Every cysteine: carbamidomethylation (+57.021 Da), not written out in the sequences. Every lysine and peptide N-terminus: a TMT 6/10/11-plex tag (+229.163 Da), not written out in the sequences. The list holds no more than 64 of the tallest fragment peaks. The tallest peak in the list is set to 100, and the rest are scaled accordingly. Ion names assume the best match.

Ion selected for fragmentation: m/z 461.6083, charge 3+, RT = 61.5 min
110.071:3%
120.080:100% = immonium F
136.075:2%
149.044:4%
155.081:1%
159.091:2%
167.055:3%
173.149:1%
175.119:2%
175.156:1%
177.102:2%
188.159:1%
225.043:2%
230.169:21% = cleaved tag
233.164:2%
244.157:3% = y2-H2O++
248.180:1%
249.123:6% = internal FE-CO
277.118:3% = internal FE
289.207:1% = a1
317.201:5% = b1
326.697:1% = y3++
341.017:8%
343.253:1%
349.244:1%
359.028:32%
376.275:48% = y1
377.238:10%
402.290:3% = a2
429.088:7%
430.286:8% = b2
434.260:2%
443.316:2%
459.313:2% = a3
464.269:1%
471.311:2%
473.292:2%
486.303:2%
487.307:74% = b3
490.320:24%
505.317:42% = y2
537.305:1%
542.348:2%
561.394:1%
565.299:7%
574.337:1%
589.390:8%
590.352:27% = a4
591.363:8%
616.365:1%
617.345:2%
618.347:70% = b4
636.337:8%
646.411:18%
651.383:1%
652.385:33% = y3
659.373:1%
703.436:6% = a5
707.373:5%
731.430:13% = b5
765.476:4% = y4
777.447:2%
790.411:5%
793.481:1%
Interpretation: SLGMIFEK
Reliability: 99%
Modifications: only the fixed ones
Monoisotopic mass: 1381.8045 Da
Error: -1.0 ppm
Intensity explained: 71%
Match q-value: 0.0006
From protein: Ornithine transcarbamylase, mitochondrial (Otc, P11725)
Residues the ladder does not order: none

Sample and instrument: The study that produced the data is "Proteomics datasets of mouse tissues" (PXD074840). Derived from Mus musculus. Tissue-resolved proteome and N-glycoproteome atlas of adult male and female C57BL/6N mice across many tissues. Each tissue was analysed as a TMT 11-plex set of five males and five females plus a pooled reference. Experimental condition: strain: C57BL/6N; sex: male and female mixed in TMT set. Proteins were digested with trypsin. Run on Orbitrap Exploris 240, fragmented with HCD.